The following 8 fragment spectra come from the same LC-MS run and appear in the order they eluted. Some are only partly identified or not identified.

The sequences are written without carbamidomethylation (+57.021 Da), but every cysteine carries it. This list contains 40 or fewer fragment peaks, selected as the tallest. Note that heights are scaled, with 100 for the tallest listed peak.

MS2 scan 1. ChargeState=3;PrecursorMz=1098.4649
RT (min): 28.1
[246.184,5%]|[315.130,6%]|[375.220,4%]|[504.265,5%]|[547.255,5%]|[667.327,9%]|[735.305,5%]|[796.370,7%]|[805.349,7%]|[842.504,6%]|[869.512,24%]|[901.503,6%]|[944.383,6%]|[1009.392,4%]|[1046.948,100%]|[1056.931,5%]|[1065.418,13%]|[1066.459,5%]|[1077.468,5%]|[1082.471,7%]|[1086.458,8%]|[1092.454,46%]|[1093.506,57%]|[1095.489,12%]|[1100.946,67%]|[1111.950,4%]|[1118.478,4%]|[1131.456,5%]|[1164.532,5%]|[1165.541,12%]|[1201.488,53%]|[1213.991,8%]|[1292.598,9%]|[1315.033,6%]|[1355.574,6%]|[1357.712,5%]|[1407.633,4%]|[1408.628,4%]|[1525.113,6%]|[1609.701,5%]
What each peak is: 246.184 y2+ | 375.220 y3+ | 504.265 y4+ | 667.327 y5+ | 796.370 y6+ | 1093.506 y9+ | 547.255 y9++ | 1164.532 y10+ | 1292.598 y11+ | 1407.633 y12+ | 1046.948 y21++ | 1082.471 y22++ | 1201.488 b14+ | 1355.574 b16+ | 735.305 b18++ | 1065.418 b25++ | 1100.946 b26++ | 1213.991 b28++ | 1066.459 b13-CH4SO+ | 1092.454 parent-H2O+++ | 315.130 int DQA | 1408.628 y12+ M+1
Potential peptides:
* IGEHM(ox)SGGSGGGSAPGGGSEGGSDQAPEAEYEEVK	90%

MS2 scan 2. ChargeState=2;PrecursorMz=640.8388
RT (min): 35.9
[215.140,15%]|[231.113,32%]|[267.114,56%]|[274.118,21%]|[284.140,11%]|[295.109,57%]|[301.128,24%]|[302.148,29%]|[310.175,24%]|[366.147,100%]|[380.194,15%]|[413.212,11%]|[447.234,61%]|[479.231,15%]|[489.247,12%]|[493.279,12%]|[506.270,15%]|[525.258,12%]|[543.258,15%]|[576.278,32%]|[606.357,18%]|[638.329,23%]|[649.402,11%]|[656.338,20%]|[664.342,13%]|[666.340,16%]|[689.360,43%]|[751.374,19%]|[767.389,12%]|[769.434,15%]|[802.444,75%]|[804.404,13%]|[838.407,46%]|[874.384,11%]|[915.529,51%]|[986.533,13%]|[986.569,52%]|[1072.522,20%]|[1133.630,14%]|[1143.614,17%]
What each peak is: 310.175 y2+ | 447.234 y3+ | 576.278 y4+ | 689.360 y5+ | 802.444 y6+ | 915.529 y7+ | 986.569 y8+ | 1133.630 y9+ | 295.109 b2+ | 366.147 b3+ | 479.231 b4+ | 231.113 b2-CH4SO+ | 302.148 b3-CH4SO+ | 267.114 a2+ | 301.128 int HY | 380.194 int LEH | 493.279 int LLEH | 543.258 int LEHY
Potential peptides:
* M(ox)FAILLEHYK	99%

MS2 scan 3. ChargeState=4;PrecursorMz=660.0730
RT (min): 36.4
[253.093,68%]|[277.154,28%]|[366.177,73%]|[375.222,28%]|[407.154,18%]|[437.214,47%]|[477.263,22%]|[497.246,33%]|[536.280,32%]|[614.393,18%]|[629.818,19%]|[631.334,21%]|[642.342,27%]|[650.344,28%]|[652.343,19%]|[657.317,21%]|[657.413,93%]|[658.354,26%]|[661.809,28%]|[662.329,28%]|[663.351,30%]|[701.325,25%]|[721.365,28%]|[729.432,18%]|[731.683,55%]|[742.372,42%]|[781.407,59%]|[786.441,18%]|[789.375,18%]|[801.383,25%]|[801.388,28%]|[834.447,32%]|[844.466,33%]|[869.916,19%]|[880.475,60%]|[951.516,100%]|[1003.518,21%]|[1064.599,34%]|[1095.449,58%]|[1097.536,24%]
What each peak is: 701.325 y12++ | 801.388 y14++ | 869.916 y15++ | 731.683 y19+++ | 662.329 b12++
Potential peptides:
* YAPLPEDLHTVSNWSGTHEVQTR	60%

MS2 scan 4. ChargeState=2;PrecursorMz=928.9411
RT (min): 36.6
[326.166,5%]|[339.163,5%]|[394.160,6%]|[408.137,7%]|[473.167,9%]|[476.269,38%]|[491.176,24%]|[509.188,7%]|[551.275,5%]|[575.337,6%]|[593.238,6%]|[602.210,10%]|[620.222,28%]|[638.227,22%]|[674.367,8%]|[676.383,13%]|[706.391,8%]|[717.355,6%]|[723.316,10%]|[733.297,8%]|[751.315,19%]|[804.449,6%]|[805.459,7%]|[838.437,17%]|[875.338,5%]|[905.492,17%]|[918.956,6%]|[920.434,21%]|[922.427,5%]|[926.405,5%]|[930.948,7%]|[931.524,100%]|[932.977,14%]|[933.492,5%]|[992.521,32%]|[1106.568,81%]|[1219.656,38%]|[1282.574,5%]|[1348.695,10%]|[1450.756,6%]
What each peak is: 476.269 y4+ | 575.337 y5+ | 676.383 y6+ | 804.449 y7+ | 905.492 y8+ | 992.521 y9+ | 1106.568 y10+ | 1219.656 y11+ | 1348.695 y12+ | 408.137 b3+ | 509.188 b4+ | 638.227 b5+ | 751.315 b6+ | 491.176 b4-H2O+ | 620.222 b5-H2O+ | 733.297 b6-H2O+ | 723.316 a6+ | 920.434 parent-NH3++ | 394.160 int YTE
Potential peptides:
* EDYTEINSTQTVSELK	99%

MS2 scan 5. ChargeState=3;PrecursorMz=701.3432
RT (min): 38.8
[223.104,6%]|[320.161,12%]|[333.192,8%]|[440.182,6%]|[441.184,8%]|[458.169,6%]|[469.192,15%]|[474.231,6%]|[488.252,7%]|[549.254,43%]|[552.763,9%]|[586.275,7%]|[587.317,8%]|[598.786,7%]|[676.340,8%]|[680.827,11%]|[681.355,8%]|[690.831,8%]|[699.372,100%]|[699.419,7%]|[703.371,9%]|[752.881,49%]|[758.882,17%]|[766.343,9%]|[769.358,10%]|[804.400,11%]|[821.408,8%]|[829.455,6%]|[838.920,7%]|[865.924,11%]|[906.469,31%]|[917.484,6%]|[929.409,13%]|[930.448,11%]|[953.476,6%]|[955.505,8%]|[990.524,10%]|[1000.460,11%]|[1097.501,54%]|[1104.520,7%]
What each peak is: 1104.520 y9+ | 552.763 y9++ | 758.882 y13++ | 865.924 y15++ | 930.448 y16++ | 586.275 b5+ | 469.192 b4-H2O+
Potential peptides:
* ELEDVELAVEDDKDIQNK	60%

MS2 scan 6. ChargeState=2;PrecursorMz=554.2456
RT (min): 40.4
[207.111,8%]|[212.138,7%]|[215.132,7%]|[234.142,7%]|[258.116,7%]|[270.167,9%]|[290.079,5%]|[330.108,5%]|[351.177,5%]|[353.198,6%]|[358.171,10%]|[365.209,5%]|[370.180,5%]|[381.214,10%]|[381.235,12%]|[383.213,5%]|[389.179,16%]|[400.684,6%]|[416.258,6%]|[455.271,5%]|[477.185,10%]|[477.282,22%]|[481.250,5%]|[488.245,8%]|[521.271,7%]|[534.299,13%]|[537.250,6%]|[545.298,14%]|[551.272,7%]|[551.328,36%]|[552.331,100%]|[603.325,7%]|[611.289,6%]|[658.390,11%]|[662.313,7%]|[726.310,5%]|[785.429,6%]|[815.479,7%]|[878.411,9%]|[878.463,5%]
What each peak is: 234.142 y2+ | 611.289 y5+ | 726.310 y6+ | 207.111 a2+
Potential peptides:
* SFFDMM(ox)VSK	45%
* SFFDM(ox)MVSK	40%
Positional isomers that this scan does not fully resolve.

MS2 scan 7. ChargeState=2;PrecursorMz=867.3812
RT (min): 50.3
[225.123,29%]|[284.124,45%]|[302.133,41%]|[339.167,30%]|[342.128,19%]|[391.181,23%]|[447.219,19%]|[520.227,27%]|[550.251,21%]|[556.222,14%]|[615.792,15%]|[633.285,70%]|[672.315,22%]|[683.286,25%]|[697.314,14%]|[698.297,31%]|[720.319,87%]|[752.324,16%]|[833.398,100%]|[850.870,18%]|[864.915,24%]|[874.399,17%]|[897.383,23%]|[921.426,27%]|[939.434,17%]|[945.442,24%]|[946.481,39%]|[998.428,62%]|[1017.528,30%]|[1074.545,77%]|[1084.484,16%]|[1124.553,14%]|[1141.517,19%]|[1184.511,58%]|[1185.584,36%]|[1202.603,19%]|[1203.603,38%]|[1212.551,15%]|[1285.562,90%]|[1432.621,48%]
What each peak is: 391.181 y3+ | 520.227 y4+ | 683.286 y5+ | 897.383 y7+ | 998.428 y8+ | 1184.511 y9+ | 1285.562 y10+ | 1432.621 y11+ | 302.133 b3+ | 550.251 b5+ | 284.124 b3-H2O+
Potential peptides:
* DSVFTWTDVYEDEK	99%

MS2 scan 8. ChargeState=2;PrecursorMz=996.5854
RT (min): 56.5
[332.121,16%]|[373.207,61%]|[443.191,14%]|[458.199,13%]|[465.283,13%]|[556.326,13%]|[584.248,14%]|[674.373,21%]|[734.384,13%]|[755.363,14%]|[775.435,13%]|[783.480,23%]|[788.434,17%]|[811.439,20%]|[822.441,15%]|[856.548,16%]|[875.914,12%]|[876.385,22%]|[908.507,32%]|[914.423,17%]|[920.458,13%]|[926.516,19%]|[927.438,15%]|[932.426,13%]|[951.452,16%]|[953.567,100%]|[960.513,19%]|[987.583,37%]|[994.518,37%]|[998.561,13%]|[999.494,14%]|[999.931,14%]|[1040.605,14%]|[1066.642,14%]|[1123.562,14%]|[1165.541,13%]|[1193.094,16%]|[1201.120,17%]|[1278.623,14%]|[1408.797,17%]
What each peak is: 373.207 y3+ | 953.567 y9+ | 1066.642 y10+ | 926.516 b8+ | 908.507 b8-H2O+ | 987.583 parent-H2O++
Potential peptides:
* VLEELQTLLPASVIIPEK	60%

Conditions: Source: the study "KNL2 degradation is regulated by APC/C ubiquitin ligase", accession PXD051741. The specimen is from Arabidopsis thaliana. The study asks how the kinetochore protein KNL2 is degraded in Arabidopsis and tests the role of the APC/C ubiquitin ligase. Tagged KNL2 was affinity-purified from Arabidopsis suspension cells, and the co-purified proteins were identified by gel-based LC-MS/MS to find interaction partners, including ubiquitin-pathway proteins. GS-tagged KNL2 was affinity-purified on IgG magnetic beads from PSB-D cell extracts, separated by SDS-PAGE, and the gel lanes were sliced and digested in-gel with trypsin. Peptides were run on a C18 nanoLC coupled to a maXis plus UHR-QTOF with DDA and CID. Sample details: extract: IgG bead affinity purification, in-gel tryptic digest. Protease used: trypsin. Tandem mass spectra were obtained on maXis.